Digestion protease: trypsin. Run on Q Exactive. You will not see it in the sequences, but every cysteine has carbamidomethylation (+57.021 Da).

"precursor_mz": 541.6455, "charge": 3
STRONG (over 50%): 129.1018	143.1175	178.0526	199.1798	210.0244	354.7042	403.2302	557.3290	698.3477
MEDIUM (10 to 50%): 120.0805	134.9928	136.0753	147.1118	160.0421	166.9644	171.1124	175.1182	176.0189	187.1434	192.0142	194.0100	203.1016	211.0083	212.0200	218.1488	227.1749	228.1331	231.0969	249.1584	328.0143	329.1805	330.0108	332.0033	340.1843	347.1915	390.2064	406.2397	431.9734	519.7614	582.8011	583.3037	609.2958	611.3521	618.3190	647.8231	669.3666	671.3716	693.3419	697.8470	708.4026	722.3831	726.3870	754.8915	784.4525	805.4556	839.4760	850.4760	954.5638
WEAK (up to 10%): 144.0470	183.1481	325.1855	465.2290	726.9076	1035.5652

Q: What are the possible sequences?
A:
  GLGKNAQGIINPIEAK 0.99

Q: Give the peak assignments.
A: 143.1175: a2; 129.1018: y1-H2O; 557.3290: y5; 671.3716: y6; 726.3870: b8; 784.4525: y7; 839.4760: b9; 171.1124: b2; 954.5638: y9; 340.1843: int(PIE); 669.3666: b7; 329.1805: y3-H2O; 147.1118: y1; 228.1331: b3; 347.1915: y3; 218.1488: y2; 726.9076: y14++; 325.1855: int(INP)